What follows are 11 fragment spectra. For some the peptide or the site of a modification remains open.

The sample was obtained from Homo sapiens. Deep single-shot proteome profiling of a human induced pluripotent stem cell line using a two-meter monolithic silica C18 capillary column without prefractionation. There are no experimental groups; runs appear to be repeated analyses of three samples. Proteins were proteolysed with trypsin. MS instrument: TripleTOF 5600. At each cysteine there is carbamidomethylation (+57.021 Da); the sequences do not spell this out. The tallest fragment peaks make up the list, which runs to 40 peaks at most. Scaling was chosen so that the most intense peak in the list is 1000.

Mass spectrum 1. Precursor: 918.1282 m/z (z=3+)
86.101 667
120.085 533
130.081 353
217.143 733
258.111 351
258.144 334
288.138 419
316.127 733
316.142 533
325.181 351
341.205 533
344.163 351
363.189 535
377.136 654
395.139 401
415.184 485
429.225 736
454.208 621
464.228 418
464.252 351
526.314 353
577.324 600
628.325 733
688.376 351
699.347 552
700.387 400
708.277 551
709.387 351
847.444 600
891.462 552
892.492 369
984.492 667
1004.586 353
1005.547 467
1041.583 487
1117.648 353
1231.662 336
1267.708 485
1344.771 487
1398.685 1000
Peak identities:
363.189	y(3)
464.228	y(4)
577.324	y(5)
891.462	y(7)
1231.662	y(10)
1344.771	y(11)
395.139	b(3)
708.277	b(6)
Peptide matches: {"CSFSPEPGFSLAQLNLIWQLTDTK": "90%"}
Observed mass: 2751.363 Da

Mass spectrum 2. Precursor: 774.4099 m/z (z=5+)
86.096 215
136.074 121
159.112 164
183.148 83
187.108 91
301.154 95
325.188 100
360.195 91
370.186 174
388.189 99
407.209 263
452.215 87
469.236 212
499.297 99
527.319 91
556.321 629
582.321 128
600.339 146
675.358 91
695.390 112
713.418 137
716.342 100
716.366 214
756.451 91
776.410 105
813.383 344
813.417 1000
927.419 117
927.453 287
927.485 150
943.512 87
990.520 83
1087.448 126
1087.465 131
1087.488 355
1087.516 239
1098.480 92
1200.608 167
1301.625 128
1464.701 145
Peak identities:
499.297	y(4)
556.321	y(5)
716.342	y(6)
813.417	y(7)
407.209	y(7)^2
927.453	y(8)
1087.488	y(9)
1301.625	y(11)
1464.701	y(12)
187.108	b(2)
301.154	b(3)
388.189	b(4)
600.339	b(6)
713.418	b(7)
469.236	b(5)-H2O
582.321	b(6)-H2O
943.512	b(9)-H2O
159.112	a(2)
325.188	internal-LNP
86.096	immonium L/I
136.074	immonium Y
Peptide matches: {"SVNSVLLFTILNPIYSITTDVLYTICNPCGPVQR": "90%"}
Observed mass: 3867.013 Da

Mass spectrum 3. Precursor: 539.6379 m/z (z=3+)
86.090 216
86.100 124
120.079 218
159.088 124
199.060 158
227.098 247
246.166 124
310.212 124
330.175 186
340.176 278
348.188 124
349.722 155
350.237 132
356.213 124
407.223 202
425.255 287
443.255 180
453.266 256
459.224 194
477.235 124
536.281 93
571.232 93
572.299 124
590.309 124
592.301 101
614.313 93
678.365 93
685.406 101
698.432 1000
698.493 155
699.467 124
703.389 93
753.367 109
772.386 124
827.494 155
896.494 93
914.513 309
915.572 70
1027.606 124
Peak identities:
698.432	y(6)
349.722	y(6)^2
827.494	y(7)
914.513	y(8)
1027.606	y(9)
356.213	b(3)
443.255	b(4)
590.309	b(5)
703.389	b(6)
896.494	y(8)-H2O
572.299	b(5)-H2O
330.175	internal-ISF-H2O
348.188	internal-ISF
453.266	internal-PEIL
120.079	immonium F
Peptide matches: {"ELISFLSEPEILVK": "90%"}
Observed mass: 1615.892 Da

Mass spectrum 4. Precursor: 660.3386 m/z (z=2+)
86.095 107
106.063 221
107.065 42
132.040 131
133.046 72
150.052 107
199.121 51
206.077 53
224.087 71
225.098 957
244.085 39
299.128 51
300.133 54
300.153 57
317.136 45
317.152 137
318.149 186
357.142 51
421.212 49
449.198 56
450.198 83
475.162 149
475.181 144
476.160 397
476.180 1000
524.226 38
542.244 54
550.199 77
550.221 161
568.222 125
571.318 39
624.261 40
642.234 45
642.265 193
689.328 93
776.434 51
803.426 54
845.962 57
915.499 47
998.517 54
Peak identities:
803.426	y(6)
915.499	b(8)
86.095	immonium L/I
Peptide matches: {"TSAEKREIEEK": "60%", "none of these": "40%"}
Observed mass: 1318.663 Da

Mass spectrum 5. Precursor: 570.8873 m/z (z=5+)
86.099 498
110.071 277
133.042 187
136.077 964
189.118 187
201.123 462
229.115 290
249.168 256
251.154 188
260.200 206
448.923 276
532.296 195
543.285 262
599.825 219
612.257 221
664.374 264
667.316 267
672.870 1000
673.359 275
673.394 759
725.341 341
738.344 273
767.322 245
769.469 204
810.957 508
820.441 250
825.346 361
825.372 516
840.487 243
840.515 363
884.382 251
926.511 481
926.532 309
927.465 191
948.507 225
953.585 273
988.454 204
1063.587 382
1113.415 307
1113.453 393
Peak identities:
260.200	y(2)
926.511	y(8)
1063.587	y(9)
532.296	y(9)^2
672.870	y(12)^2
448.923	y(12)^3
810.957	y(14)^2
229.115	b(2)
884.382	b(8)
664.374	y(12)-NH3^2
1113.453	b(10)-H2O
201.123	a(2)
251.154	internal-LH
86.099	immonium L/I
110.071	immonium H
133.042	immonium C(cam)
136.077	immonium Y
Peptide matches: {"VETVHCSACSVYIPALHSSVQQHLK": "90%"}
Observed mass: 2849.400 Da

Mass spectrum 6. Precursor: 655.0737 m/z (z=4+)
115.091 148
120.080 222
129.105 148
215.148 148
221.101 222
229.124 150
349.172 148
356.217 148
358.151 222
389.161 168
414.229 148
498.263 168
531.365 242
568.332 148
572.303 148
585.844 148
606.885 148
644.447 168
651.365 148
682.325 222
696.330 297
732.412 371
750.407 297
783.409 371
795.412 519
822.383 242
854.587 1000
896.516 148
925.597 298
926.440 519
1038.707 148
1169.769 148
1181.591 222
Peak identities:
349.172	y(3)
682.325	y(13)^2
358.151	b(3)
783.409	b(14)^2
120.080	immonium F
Peptide matches: {"YHGNLTGRAHFPTLATEVDTSSDK": "60%", "none of these": "40%"}
Observed mass: 2616.266 Da

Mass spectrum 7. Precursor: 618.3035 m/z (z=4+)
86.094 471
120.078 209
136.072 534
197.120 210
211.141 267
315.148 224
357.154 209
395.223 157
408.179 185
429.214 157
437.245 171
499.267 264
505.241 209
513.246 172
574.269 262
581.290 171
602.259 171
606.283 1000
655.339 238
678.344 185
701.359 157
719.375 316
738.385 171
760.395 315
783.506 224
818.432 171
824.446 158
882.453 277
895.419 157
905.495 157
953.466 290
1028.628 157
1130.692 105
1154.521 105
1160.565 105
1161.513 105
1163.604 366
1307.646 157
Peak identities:
505.241	y(4)
606.283	y(5)
719.375	y(6)
953.466	y(8)
1163.604	y(10)
1160.565	b(11)
701.359	y(6)-H2O
86.094	immonium L/I
120.078	immonium F
Peptide matches: {"YILSDSSPAPEFPLAYLTSENR": "90%"}
Observed mass: 2469.185 Da

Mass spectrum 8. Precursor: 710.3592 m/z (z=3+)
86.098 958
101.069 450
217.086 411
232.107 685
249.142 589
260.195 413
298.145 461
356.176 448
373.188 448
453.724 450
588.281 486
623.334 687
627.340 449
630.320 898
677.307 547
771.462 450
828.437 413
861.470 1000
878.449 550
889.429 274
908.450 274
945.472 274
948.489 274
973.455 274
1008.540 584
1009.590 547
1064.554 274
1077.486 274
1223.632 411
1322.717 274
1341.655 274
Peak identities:
260.195	y(2)
861.470	y(7)
1008.540	y(8)
1223.632	y(10)
1322.717	y(11)
630.320	b(5)-NH3
101.069	a(1)
373.188	internal-LCV
86.098	immonium L/I
Peptide matches: {"QYEILCVSQFTLQCVLK": "90%"}
Observed mass: 2128.056 Da

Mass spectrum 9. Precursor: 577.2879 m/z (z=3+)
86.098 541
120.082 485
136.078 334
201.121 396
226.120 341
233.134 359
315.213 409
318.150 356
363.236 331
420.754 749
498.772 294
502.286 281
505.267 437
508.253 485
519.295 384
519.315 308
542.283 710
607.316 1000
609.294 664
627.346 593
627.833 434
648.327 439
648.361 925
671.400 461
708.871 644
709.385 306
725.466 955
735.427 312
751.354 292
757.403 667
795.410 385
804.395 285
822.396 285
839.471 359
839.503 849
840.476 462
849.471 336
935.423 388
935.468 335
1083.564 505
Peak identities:
607.316	y(5)
735.427	y(6)
849.471	y(7)
498.772	y(8)^2
1083.564	y(9)
542.283	y(9)^2
627.346	y(11)^2
708.871	y(12)^2
757.403	y(13)^2
505.267	y(13)^3
318.150	internal-PYG
86.098	immonium L/I
120.082	immonium F
136.078	immonium Y
Peptide matches: {"ESPYGLSFNKGEVFR": "99%"}
Observed mass: 1728.842 Da

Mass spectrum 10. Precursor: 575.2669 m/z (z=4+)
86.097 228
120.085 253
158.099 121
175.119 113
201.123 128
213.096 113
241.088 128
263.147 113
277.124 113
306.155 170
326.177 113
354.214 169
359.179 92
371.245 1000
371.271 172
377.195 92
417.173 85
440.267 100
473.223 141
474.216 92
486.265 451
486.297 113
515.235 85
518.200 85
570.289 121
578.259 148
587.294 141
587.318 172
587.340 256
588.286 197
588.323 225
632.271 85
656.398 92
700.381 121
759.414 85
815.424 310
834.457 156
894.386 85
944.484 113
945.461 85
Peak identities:
175.119	y(1)
371.245	y(3)
486.265	y(4)
587.318	y(5)
815.424	y(7)
944.484	y(8)
578.259	b(6)
354.214	y(3)-NH3
570.289	y(5)-NH3
473.223	b(5)-H2O
894.386	b(8)-NH3
86.097	immonium L/I
Peptide matches: {"ASAFNSWFENAEEDLTDPVR": "90%"}
Observed mass: 2297.038 Da

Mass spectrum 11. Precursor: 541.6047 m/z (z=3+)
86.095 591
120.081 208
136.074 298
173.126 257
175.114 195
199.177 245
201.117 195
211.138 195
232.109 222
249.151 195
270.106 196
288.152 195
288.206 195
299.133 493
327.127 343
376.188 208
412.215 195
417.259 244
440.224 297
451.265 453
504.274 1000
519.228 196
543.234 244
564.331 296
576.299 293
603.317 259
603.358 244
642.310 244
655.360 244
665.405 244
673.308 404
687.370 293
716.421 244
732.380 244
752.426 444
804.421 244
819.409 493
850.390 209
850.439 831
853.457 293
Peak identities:
288.206	y(2)
504.274	y(4)
603.358	y(5)
732.380	y(6)
819.409	y(7)
576.299	b(5)
804.421	b(7)
199.177	a(2)
86.095	immonium L/I
120.081	immonium F
Peptide matches: {"LLSDFLDSEVSELR": "90%"}
Observed mass: 1621.792 Da